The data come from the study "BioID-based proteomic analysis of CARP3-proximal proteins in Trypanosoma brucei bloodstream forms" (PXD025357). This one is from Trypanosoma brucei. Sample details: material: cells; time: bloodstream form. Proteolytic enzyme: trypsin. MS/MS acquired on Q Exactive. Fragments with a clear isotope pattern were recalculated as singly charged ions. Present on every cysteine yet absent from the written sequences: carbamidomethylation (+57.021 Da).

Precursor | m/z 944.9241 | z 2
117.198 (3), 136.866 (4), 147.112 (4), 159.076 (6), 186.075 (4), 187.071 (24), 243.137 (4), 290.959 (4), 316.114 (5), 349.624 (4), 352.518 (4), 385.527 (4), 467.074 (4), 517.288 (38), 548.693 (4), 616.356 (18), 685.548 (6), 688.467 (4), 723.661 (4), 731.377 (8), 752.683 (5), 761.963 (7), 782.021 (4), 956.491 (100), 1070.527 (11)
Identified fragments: [(517.29, "y4"), (616.36, "y5"), (731.38, "y6"), (956.49, "y8"), (1070.53, "y9"), (187.07, "b2"), (316.11, "b3"), (159.08, "a2")]
Peptide call: GEEAGSSNSNPQDVGVWR
Confidence: fairly confident, 90%
Other candidates: none found
PTMs: none
Precursor mass error: -0.6 ppm
Matched intensity: 75%
Backbone bonds with an ion: 7 of 17
From protein: Ubiquitin-like domain-containing protein (Tb10.389.1610, Q389D0)
Location: 612-629
Protein's organism: Trypanosoma brucei
Measured neutral mass: 1887.834 Da
Order taken from the database: G1-E2, A4-S9, P11-Q12, G15-R18